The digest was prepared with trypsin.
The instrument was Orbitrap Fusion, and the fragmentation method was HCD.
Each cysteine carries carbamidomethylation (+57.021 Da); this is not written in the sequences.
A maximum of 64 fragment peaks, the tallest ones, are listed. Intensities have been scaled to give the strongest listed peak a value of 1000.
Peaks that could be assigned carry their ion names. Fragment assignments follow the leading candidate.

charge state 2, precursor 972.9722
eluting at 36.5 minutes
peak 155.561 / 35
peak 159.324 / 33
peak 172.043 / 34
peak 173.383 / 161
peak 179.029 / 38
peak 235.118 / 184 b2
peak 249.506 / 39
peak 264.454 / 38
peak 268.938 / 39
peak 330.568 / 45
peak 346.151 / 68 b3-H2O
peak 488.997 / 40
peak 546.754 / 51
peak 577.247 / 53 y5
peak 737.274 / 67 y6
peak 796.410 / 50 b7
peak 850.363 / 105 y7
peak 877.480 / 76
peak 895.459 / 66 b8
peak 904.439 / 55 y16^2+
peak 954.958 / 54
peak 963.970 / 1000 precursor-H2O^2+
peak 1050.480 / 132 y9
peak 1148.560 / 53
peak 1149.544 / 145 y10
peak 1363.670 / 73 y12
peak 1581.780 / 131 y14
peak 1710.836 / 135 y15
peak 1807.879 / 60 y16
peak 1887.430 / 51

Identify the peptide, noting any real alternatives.
HPEFATIVTVLCDEGEK [99%]

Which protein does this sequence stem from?
Cysteine synthase (cysK, A0A0D8FVF2), residues 277 to 293.

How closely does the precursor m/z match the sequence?
The deviation from the calculated m/z of 972.9722 is 0.0 ppm.

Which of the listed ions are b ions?
b2, b7 and b8.